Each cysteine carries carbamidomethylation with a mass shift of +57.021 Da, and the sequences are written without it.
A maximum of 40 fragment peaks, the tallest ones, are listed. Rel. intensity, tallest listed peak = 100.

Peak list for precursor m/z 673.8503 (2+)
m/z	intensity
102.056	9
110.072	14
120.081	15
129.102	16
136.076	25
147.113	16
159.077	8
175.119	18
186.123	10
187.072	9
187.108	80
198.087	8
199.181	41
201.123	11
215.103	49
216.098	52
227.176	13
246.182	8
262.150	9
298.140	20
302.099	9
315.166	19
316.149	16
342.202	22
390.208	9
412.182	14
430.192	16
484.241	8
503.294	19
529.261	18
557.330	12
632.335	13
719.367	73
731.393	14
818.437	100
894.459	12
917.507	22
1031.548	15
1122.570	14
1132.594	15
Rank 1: DVTNVVSELQSR
Reliability: 0.99
Could also be: none found
Modified residues: none
Calculated monoisotopic mass: 1345.6838 Da
Explained intensity: 69%
Cleavages seen: 10 of 11
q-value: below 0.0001
From protein: Obg-like ATPase 1 (LOC100500688, K7L8F3)
Location: 278-289
Assignments: 818.437 y7, 187.108 a2, 719.367 y6, 216.098 int(TN), 215.103 b2, 917.507 y8, 298.140 b3-H2O, 315.166 int(VTN), 503.294 y4, 175.119 y1, 529.261 b5, 316.149 b3, 430.192 b4, 1031.548 y9, 1132.594 y10, 412.182 b4-H2O, 632.335 y5, 201.123 int(VT), 390.208 y3, 262.150 y2, 102.056 Imm-E, 198.087 int(TN-H2O)

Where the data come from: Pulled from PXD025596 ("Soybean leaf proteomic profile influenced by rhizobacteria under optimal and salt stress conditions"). Sample origin: Glycine max. Recorded for this sample: material: leaf; setting: growth chamber, vermiculite; time: 28 days after planting. Protein cleavage by trypsin. Spectra from Q Exactive HF.